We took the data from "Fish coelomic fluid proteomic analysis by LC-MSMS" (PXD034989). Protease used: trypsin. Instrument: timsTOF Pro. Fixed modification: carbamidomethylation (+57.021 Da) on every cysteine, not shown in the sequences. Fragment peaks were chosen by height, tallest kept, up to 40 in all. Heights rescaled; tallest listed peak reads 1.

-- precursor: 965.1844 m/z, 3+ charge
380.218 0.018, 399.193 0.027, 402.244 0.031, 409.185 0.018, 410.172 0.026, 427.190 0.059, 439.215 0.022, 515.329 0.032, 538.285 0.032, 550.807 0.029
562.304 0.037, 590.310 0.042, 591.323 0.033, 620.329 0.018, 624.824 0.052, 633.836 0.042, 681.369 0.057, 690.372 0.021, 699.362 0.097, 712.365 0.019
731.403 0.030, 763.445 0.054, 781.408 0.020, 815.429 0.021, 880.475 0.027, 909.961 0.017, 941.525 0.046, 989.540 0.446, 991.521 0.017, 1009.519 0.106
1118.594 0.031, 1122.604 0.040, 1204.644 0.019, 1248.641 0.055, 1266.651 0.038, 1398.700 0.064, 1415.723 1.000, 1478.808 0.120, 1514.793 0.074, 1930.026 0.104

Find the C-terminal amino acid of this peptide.
Residue: arginine (R).

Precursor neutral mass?
Take the m/z, subtract 1.00728, multiply what remains by 3, and you get 2892.531 Da.

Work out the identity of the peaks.
y12 (1415.723), y8 (989.540), b14 (1478.808), b9 (1009.519), y12-H2O++ (699.362), y13 (1514.793), y12-NH3 (1398.700), internal PNSQ (427.190), b13-H2O++ (681.369), b12-H2O (1248.641), y6 (763.445), b12-H2O++ (624.824), b11++ (590.310), b12++ (633.836), b10 (1122.604), b12 (1266.651), y4 (515.329), b5 (538.285), y3 (402.244), b8 (880.475), b4 (439.215), b13++ (690.372), b7 (781.408)

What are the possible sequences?
[-17.0265]-QVVEVDKVELGSLVPNSQPETFINIR
Reliability: near certain
Close rivals: none

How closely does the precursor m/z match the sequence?
We calculate m/z 965.1817, so the error is +2.8 ppm.

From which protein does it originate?
Complement C3-like (LOC110514149, A0A8K9XYJ8, Oncorhynchus mykiss), residues 1053 to 1078; number of other genes with the same peptide: 1.

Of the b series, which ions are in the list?
b4, b5, b7, b8, b9, b10, b11, b12, b13 and b14.

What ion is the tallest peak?
The m/z 1415.723 peak is y12, meaning the last 12 residues (PNSQPETFINIR), charge 1+.